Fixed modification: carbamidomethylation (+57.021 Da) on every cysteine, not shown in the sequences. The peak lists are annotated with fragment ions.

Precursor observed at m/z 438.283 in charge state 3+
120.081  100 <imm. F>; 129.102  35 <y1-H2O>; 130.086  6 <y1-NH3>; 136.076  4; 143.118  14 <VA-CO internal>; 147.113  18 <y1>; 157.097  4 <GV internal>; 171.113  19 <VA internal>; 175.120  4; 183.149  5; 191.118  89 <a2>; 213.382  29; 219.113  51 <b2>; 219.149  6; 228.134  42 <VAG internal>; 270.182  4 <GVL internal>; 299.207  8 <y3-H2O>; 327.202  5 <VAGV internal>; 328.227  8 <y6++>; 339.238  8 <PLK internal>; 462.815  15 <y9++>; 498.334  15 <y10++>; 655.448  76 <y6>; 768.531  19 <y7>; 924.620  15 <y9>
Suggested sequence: AFVAGVLPLKVAK 99%
Modified residues: none
Elemental formula: C64H109N15O14
Intensity explained: 92%
Organism: Mus musculus
Residues whose order the peaks leave open: A1-F2, G5-V6, P8-A12

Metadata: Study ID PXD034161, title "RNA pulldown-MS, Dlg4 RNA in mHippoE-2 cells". Biological source: Mus musculus. The digestion used trypsin. The mass spectrometer was Q Exactive HF.